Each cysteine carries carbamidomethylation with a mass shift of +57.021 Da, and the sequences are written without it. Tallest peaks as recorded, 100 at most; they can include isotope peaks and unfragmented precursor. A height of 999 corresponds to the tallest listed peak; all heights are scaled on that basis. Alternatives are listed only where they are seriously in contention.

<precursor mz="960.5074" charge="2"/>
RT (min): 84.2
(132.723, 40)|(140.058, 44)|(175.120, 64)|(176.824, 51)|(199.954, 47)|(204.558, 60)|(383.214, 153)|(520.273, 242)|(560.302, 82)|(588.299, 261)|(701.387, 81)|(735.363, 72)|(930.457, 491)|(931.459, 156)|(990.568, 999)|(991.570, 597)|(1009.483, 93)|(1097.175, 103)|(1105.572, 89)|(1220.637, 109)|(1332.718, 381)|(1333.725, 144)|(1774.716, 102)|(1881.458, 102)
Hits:
1) KSESGVINDPIFIHAHR - 0.90
Mass error: -0.6 ppm
Explained intensity: 84%
Cleavages seen: 7 of 16
Species: Helicobacter pylori
Observed mass: 1919.000 Da
Peak identities: 175.120 = y1; 383.214 = y3; 520.273 = y4; 990.568 = y8; 1105.572 = y9; 1332.718 = y11; 588.299 = b6; 701.387 = b7; 930.457 = b9; 1009.483 = b10-H2O; 560.302 = a6; 931.459 = b9 isotope; 991.570 = y8 isotope; 1333.725 = y11 isotope

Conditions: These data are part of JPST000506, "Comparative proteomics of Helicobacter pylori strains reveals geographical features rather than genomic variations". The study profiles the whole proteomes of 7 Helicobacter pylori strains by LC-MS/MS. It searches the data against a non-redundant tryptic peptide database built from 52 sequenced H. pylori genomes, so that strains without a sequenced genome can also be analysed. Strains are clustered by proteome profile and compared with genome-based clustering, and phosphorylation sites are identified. Digested with trypsin.